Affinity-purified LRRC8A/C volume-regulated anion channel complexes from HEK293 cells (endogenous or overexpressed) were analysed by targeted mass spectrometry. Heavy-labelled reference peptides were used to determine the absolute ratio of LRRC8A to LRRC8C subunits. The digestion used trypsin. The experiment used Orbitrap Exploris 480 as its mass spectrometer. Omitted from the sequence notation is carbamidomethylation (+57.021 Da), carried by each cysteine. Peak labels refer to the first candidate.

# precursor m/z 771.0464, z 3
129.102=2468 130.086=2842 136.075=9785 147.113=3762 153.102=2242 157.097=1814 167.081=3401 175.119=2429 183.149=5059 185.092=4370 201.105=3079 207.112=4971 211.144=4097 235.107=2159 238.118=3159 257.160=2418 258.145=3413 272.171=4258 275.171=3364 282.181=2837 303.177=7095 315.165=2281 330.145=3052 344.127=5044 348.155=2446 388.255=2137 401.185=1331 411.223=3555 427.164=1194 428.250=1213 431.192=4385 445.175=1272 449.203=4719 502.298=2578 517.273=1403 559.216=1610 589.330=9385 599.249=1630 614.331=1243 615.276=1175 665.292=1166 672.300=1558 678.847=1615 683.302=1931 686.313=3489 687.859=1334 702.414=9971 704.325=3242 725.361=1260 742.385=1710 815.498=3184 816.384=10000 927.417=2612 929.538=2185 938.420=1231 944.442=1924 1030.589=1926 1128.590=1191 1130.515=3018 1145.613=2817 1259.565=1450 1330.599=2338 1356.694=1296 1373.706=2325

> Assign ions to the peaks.
129.102 [y1-H2O] | 130.086 [y1-NH3] | 136.075 [Y immonium] | 147.113 [y1] | 207.112 [a2] | 235.107 [b2] | 257.160 [y2-H2O] | 258.145 [y2-NH3] | 275.171 [y2] | 315.165 [internal-LSN] | 330.145 [internal-PSY-H2O] | 344.127 [internal-PMD] | 348.155 [internal-PSY] | 388.255 [y3] | 401.185 [b4-H2O] | 428.250 [internal-NLLS] | 445.175 [internal-PMDT] | 449.203 [internal-PSYT] | 502.298 [y4] | 559.216 [internal-PMDTN] | 589.330 [y5] | 599.249 [internal-PSAPMD] | 665.292 [b6-H2O] | 672.300 [internal-PMDTNL] | 678.847 [y12-NH3++] | 683.302 [b6] | 702.414 [y6] | 815.498 [y7] | 929.538 [y8] | 938.420 [b9] | 1030.589 [y9] | 1128.590 [y10-NH3] | 1145.613 [y10] | 1373.706 [y12]

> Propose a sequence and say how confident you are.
{"YAPSYTPSAPMDTNLLSNIQK": "99%"}

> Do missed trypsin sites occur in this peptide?
None were missed.

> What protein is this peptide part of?
Vacuolar protein sorting-associated protein 51 homolog (VPS51, Q9UID3, Homo sapiens), residues 660 to 680 (shared; other genes: 1).

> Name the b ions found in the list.
b2, b6 and b9.